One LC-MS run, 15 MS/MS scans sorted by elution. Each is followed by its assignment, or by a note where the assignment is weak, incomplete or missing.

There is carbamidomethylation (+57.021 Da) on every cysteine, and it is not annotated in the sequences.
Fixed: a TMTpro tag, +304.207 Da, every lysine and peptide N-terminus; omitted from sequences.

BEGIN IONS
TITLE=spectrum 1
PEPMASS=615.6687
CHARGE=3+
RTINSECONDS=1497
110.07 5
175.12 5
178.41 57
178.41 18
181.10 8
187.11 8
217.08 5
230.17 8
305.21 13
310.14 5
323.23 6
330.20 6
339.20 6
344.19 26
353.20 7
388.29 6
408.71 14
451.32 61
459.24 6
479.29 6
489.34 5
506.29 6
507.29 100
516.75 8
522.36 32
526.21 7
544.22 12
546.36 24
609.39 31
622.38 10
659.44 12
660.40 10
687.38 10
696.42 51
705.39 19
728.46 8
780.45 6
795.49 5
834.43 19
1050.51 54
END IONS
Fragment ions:
451.32,y1+
522.36,y2+
609.39,y3+
696.42,y4+
795.49,y5+
506.29,y7++
507.29,b1+
705.39,b3+
834.43,b4+
1050.51,b6+
687.38,b3-H2O+
479.29,a1+
187.11,int VS
217.08,int TD
544.22,int PTETD
305.21,cleaved tag
Peptide call: W(ox)PTETDVSSAK
Reliability: good, 90%
Other candidates: -
Neutral mass: 1843.984 Da

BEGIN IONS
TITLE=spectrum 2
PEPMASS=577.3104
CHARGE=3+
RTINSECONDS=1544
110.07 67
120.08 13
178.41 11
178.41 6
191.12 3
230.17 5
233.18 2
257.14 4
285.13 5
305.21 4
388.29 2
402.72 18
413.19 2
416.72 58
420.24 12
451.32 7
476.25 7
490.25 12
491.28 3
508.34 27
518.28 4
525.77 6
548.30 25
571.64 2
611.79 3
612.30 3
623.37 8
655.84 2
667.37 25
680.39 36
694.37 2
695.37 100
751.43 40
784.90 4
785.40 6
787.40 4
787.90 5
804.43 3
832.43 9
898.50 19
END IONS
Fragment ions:
451.32,y1+
508.34,y2+
623.37,y3+
680.39,y4+
751.43,y5+
898.50,y6+
518.28,y7++
655.84,y10++
420.24,b1+
491.28,b2+
548.30,b3+
695.37,b4+
832.43,b5+
416.72,b5++
490.25,b6++
525.77,b7++
611.79,b9++
667.37,a4+
804.43,a5+
257.14,int FH-CO
285.13,int FH
413.19,int AGFH
110.07,imm. H
120.08,imm. F
305.21,cleaved tag
612.30,b9++ 13C
Peptide call: DAGFHFAGDGK
Reliability: firm, 99%
Other candidates: -
Neutral mass: 1728.909 Da
Termini: one end was not made by the enzyme

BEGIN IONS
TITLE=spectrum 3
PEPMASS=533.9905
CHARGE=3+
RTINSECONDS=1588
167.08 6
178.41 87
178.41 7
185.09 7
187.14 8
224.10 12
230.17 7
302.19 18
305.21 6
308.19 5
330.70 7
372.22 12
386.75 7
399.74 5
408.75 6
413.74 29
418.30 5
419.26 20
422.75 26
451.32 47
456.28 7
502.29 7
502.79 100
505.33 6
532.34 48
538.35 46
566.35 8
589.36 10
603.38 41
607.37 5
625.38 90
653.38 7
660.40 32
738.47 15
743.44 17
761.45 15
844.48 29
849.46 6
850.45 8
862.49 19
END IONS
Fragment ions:
451.32,y1+
538.35,y2+
625.38,y3+
738.47,y4+
419.26,b1+
532.34,b2+
603.38,b3+
660.40,b4+
761.45,b5+
862.49,b6+
607.37,y3-H2O+
743.44,b5-H2O+
844.48,b6-H2O+
305.21,cleaved tag
Peptide call: NIAGTTLSSK
Reliability: firm, 99%
Other candidates: -
Neutral mass: 1598.950 Da
Termini: one end was not made by the enzyme

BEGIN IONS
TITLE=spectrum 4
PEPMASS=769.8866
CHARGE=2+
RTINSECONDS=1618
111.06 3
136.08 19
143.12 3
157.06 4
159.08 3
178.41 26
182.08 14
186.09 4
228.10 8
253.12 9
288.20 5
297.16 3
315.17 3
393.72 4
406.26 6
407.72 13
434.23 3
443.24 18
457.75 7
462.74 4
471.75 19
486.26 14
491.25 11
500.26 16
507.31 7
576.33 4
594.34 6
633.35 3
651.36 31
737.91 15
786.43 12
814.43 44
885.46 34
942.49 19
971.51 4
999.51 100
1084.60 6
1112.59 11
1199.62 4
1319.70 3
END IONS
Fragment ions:
182.08,y1+
253.12,y2+
406.26,b1+
507.31,b2+
594.34,b3+
651.36,b4+
814.43,b5+
885.46,b6+
942.49,b7+
999.51,b8+
1112.59,b9+
1199.62,b10+
576.33,b3-H2O+
633.35,b4-H2O+
786.43,a5+
971.51,a8+
1084.60,a9+
159.08,int SA
186.09,int AGG
315.17,int GGLS
136.08,imm. Y
Peptide call: TTSGYAGGLSSAY
Reliability: firm, 99%
Other candidates: -
Neutral mass: 1537.759 Da
Termini: one end was not made by the enzyme

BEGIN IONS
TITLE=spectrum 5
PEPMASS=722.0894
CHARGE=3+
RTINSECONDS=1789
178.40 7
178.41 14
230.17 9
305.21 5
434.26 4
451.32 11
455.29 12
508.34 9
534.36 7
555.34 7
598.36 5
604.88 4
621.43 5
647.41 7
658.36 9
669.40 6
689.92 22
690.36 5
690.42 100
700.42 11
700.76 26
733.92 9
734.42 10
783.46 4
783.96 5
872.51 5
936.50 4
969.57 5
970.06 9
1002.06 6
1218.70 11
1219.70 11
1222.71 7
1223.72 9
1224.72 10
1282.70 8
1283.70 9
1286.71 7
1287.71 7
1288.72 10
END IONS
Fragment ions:
451.32,y1+
598.36,y2+
455.29,b3++
555.34,b5++
604.88,b6++
669.40,b7++
733.92,b8++
783.46,b9++
534.36,y2-CH4SO+
700.42,precursor-CH4SO+++
305.21,cleaved tag
700.76,precursor-CH4SO+++ 13C
734.42,b8++ 13C
783.96,b9++ 13C
Peptide call: KGDLSVEEVM(ox)K as its M+1 isotope
Reliability: good, 90%
Other candidates: -
Neutral mass: 2163.246 Da (M+1 peak)

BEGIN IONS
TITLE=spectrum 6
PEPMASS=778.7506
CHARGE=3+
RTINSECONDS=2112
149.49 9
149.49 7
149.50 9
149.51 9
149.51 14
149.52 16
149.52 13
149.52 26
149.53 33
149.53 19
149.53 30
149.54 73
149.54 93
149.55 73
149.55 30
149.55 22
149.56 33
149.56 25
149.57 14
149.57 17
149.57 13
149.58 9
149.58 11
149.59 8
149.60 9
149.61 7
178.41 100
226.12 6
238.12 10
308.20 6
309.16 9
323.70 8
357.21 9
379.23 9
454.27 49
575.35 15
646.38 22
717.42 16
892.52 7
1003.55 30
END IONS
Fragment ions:
357.21,y4+
454.27,y5+
575.35,b4+
646.38,b5+
717.42,b6+
1003.55,b9+
Peptide call: GAAAAATGQPGTAPAGTPGAPPLAG
Reliability: good, 90%
Other candidates: -
Neutral mass: 2333.230 Da
Termini: one end was not made by the enzyme

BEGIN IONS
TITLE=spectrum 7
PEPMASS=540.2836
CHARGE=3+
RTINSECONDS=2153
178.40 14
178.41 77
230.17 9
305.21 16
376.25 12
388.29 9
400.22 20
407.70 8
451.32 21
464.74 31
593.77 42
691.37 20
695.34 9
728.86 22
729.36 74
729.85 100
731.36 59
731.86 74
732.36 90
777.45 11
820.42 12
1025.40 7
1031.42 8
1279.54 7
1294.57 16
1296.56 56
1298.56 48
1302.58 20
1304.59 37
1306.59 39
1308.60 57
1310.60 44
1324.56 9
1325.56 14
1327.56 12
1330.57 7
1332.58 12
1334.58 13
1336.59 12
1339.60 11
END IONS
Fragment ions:
451.32,y1+
777.45,y3+
464.74,y4++
376.25,b1+
691.37,b3+
305.21,cleaved tag
Peptide call: AWEEYYK plus a sodium ion in place of a proton (+21.982 Da), site not determined
Reliability: speculative, 35%
Other candidates: -
Neutral mass: 1617.829 Da

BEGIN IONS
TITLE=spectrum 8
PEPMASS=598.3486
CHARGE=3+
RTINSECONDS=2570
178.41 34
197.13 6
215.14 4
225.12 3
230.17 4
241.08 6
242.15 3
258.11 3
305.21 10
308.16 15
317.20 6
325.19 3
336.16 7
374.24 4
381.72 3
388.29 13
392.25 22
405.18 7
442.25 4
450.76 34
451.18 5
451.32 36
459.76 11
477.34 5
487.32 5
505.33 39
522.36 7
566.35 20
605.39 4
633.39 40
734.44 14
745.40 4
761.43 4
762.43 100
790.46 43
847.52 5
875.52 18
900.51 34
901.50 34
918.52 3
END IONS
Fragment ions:
451.32,y1+
566.35,y2+
790.46,y4+
918.52,y5+
459.76,y5++
392.25,b1+
505.33,b2+
633.39,b3+
762.43,b4+
875.52,b5+
900.51,y5-H2O+
901.50,y5-NH3+
450.76,y5-H2O++
487.32,b2-H2O+
745.40,b4-NH3+
477.34,a2+
605.39,a3+
734.44,a4+
847.52,a5+
197.13,int E(-h2o)L-CO
225.12,int E(-h2o)L
242.15,int IQ
258.11,int QE
305.21,cleaved tag
Peptide call: SIQEIQE(-h2o)LDK
Reliability: good, 85%
Other candidates: -
Neutral mass: 1792.024 Da

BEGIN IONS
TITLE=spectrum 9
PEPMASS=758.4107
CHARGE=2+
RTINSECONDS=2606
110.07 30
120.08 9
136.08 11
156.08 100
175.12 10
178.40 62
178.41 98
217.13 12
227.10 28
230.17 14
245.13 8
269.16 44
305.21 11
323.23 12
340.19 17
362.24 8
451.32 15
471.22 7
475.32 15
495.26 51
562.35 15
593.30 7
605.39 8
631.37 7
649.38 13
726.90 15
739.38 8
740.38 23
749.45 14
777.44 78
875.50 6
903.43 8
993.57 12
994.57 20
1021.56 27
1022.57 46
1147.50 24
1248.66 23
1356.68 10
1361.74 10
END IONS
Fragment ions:
156.08,y1+
269.16,y2+
495.26,y4+
739.38,y6+
362.24,b1+
475.32,b2+
562.35,b3+
649.38,b4+
777.44,b5+
1021.56,b7+
631.37,b4-H2O+
749.45,a5+
993.57,a7+
217.13,int PF-CO
227.10,int PE
245.13,int PF
340.19,int PEL
471.22,int PFPE
110.07,imm. H
120.08,imm. F
305.21,cleaved tag
Peptide call: GISSQPFPELH
Reliability: firm, 99%
Other candidates: -
Neutral mass: 1514.807 Da
Termini: one end was not made by the enzyme

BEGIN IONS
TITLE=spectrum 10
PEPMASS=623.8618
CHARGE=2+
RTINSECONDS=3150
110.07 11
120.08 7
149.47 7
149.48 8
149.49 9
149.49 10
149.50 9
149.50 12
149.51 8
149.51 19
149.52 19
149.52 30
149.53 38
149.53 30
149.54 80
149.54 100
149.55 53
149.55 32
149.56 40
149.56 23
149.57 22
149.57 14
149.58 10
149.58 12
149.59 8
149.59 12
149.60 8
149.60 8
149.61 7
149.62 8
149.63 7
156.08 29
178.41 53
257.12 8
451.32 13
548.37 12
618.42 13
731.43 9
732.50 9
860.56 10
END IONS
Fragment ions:
156.08,y1+
257.12,y2+
618.42,b3+
110.07,imm. H
Peptide call: LTVLQMTH
Reliability: speculative, 35%
Other candidates: -
Neutral mass: 1245.709 Da

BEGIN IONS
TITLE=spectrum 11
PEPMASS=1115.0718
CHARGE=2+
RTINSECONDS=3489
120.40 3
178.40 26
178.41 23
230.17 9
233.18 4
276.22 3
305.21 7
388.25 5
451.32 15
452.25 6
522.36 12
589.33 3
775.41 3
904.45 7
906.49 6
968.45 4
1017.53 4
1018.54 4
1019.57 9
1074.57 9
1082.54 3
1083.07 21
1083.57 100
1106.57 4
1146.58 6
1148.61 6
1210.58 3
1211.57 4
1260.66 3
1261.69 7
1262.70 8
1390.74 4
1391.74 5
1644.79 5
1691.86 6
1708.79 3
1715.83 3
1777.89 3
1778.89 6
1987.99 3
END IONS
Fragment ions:
451.32,y1+
522.36,y2+
906.49,y6+
1019.57,y7+
1148.61,y8+
1261.69,y9+
1390.74,y10+
1777.89,y14+
452.25,b1+
968.45,b6+
1210.58,b8+
589.33,b4-CH4SO+
775.41,b5-CH4SO+
904.45,b6-CH4SO+
1017.53,b7-CH4SO+
1146.58,b8-CH4SO+
1083.07,precursor-CH4SO++
1106.57,precursor-NH3++
305.21,cleaved tag
1018.54,b7-CH4SO+ 13C
1211.57,b8+ 13C
1262.70,y9+ 13C
1391.74,y10+ 13C
Peptide call: M(ox)SGGWELELN(-nh3)GTEAK
Reliability: fair, 70%
Other candidates: -
Neutral mass: 2228.129 Da

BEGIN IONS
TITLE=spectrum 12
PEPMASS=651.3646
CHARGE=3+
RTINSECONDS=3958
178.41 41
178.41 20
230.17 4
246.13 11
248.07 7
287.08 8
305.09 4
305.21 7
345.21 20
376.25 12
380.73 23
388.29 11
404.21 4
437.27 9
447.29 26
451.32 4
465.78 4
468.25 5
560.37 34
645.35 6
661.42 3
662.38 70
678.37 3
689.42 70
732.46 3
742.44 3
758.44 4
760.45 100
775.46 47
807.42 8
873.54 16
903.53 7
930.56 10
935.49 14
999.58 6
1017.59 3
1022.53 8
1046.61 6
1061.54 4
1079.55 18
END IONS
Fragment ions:
451.32,y1+
662.38,y3+
775.46,y4+
935.49,y5+
468.25,y5++
1022.53,y6+
1079.55,y7+
376.25,b1+
447.29,b2+
560.37,b3+
689.42,b4+
760.45,b5+
873.54,b6+
930.56,b7+
1017.59,b8+
758.44,y4-NH3+
1061.54,y7-H2O+
742.44,b5-H2O+
999.58,b8-H2O+
661.42,a4+
732.46,a5+
248.07,int SC
287.08,int GSC-H2O
305.09,int GSC
305.21,cleaved tag
Peptide call: AALEALGSCLNN(-nh3)K
Reliability: speculative, 35%
Other candidates: AALEALGSCLN(-nh3)NK, speculative, 35%
The peaks do not settle the modification site.
Neutral mass: 1951.072 Da

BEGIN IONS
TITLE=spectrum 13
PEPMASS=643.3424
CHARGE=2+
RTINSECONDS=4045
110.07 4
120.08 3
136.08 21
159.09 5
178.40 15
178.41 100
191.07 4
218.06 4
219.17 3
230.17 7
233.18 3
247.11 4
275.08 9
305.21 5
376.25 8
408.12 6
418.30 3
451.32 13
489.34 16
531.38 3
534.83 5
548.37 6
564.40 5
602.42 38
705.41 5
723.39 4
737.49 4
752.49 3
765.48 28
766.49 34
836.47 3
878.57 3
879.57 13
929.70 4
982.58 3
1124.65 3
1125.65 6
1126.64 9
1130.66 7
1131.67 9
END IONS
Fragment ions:
191.07,y2+
408.12,y4+
376.25,b1+
489.34,b2+
602.42,b3+
765.48,b4+
878.57,b5+
737.49,a4+
275.08,int CGG
136.08,imm. Y
305.21,cleaved tag
Peptide call: ALLYLCGGD
Reliability: firm, 99%
Other candidates: -
Neutral mass: 1284.670 Da
Termini: one end was not made by the enzyme

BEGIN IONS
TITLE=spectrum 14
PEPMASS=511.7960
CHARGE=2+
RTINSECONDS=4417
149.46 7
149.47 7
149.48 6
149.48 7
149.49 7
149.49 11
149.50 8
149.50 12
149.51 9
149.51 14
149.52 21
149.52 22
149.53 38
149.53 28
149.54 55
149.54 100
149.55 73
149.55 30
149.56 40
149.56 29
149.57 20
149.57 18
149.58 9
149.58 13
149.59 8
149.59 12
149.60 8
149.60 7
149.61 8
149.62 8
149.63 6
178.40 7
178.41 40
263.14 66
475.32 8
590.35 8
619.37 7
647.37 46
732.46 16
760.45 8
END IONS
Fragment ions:
263.14,y2+
475.32,b2+
590.35,b3+
647.37,b4+
760.45,b5+
619.37,a4+
732.46,a5+
Peptide call: GLDGIPF
Reliability: good, 90%
Other candidates: -
Neutral mass: 1021.577 Da
Termini: one end was not made by the enzyme

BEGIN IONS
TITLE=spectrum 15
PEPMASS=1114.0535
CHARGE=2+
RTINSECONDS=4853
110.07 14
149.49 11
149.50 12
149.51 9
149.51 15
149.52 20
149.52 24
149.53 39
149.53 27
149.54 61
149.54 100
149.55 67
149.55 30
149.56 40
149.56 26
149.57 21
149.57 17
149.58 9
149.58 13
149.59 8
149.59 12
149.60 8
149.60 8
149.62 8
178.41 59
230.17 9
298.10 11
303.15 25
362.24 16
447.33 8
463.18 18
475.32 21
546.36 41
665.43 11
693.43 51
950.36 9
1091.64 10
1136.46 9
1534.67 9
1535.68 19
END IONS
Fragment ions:
303.15,y2+
463.18,y3+
950.36,y7+
1136.46,y9+
1534.67,y13+
362.24,b1+
475.32,b2+
546.36,b3+
693.43,b4+
1091.64,b8+
447.33,a2+
665.43,a4+
110.07,imm. H
Peptide call: GIAFPTSISVNNCVCHF
Reliability: firm, 99%
Other candidates: -
Neutral mass: 2226.092 Da
Termini: one end was not made by the enzyme

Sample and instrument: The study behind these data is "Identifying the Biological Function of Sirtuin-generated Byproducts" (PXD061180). Derived from Homo sapiens. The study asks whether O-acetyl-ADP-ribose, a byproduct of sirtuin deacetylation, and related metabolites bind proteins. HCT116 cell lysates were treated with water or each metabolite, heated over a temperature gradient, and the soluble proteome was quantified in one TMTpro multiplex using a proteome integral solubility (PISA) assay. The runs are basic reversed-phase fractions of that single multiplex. Experimental condition: strain: HCT116; material: cell lysate; extract: soluble fraction after 48-58 °C heat gradient; multiplexed treatments: water control, O-acetyl-ADP-ribose, ADP-ribose, nicotinamide, NAD, AMP (1 mM each). Digestion: trypsin. Fragmentation: HCD; instrument: Orbitrap Fusion Lumos.